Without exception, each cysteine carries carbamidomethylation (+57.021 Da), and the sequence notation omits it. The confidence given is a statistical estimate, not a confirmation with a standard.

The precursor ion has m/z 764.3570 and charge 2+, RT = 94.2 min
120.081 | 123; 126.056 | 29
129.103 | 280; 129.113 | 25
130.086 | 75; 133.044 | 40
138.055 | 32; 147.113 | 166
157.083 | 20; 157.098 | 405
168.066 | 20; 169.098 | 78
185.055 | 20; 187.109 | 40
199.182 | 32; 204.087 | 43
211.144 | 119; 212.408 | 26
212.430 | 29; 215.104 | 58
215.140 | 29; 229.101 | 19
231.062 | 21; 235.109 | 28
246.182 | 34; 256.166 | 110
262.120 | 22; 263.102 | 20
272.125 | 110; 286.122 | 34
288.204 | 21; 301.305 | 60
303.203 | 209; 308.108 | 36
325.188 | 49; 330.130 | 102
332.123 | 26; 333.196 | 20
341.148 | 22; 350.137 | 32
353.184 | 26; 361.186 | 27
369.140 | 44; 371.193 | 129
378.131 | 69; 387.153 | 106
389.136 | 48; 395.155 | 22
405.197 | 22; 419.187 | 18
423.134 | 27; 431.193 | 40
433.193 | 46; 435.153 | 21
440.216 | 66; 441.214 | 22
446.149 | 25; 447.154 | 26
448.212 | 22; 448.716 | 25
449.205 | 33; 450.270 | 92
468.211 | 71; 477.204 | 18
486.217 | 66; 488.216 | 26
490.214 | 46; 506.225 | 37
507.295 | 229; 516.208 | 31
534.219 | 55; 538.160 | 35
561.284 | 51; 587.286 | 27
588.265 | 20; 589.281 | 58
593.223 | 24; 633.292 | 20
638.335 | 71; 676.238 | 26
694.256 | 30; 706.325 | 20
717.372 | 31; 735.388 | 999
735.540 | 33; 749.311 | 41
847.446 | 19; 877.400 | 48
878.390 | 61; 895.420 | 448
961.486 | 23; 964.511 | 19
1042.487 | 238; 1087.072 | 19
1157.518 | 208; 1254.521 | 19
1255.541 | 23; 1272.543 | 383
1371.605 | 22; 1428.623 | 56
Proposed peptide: VGVN(deam)DFCPMGFGVK (0.99)
Modified residues: deamidation on N4
Error: +6.3 ppm
Matched intensity: 76%
Protein: Biglycan (BGN, P21810)
Organism: Homo sapiens
Precursor neutral mass: 1526.699 Da
Order not shown by the fragments: none
Identified fragments:
147.113: y1
246.182: y2
303.203: y3
450.270: y4
507.295: y5
638.335: y6
735.388: y7
895.420: y8
448.212: y8^2+
1042.487: y9
1157.518: y10
1272.543: y11
1371.605: y12
1428.623: y13
157.098: b2
256.166: b3
371.193: b4
486.217: b5
633.292: b6
130.086: y1-NH3
878.390: y8-NH3
1254.521: y11-H2O
353.184: b4-H2O
468.211: b5-H2O
129.103: a2
187.109: internal VN(deam)-CO
215.104: internal VN(deam)
229.101: internal PM
231.062: internal N(deam)D
235.109: internal DF-CO
262.120: internal GFG
263.102: internal DF
272.125: internal GVN(deam)
286.122: internal PMG
308.108: internal FC
330.130: internal VN(deam)D
361.186: internal GFGV
378.131: internal N(deam)DF
387.153: internal GVN(deam)D
423.134: internal DFC
433.193: internal PMGF
490.214: internal PMGFG
538.160: internal N(deam)DFC
589.281: internal PMGFGV
120.081: imm(F)
133.044: imm(C(cam))
448.716: y8^2+ iso1

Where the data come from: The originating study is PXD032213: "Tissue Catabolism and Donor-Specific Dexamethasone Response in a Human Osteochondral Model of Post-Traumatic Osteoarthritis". The biological material was derived from Homo sapiens. Sample details: material: articular cartilage; clinical group: normal (Collins grade 0-1); treatment: no treatment; time: 21 days culture; medium: low-glucose phenol red-free DMEM. Digestion was done with trypsin. Spectra were acquired by HCD fragmentation; the instrument was Q Exactive HF-X.